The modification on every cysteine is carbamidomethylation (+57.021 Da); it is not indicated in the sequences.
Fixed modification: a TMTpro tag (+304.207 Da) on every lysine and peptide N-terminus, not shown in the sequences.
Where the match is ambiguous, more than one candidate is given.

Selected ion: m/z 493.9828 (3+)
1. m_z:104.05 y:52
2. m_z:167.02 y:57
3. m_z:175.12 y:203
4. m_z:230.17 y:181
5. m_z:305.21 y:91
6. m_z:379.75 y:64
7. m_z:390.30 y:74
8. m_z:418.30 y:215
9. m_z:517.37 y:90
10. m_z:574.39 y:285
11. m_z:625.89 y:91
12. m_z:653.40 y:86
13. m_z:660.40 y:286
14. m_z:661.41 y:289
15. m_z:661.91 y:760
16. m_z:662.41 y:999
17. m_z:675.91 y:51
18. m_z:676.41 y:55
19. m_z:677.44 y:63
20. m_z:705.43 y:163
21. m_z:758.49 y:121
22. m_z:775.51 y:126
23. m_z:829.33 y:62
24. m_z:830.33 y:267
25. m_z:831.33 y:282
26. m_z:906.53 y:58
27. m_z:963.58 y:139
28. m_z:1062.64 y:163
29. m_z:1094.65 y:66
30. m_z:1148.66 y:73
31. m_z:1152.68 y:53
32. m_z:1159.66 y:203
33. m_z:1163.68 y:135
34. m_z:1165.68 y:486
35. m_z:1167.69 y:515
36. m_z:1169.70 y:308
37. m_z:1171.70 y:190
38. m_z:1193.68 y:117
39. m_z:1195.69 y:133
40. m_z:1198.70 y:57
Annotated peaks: 175.12 [y1]; 775.51 [y4]; 963.58 [y6]; 1062.64 [y7]; 418.30 [b1]; 517.37 [b2]; 574.39 [b3]; 705.43 [b4]; 758.49 [y4-NH3]; 379.75 [y4-NH3²⁺]; 390.30 [a1]; 677.44 [a4]; 104.05 [immonium M]; 305.21 [intact tag]
Peptide matches:
- LVGMPAKR (prob. 99%)
PTMs: only the fixed ones | Elemental formula: C54[13C]14H120N14[15N]4O15S | Monoisotopic mass: 1478.9252 Da | Matched intensity: 24% | Cleavages seen: 5 of 7 | Species: Mus musculus | Precursor neutral mass: 1478.927 Da | Order taken from the database: P5-K7

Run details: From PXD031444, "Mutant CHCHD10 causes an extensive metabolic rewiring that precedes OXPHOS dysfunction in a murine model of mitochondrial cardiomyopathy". Taxon: Mus musculus. Recorded for this sample: material: heart. Proteins were subjected to digestion with trypsin. Instrument and fragmentation method: Orbitrap Fusion Lumos, HCD.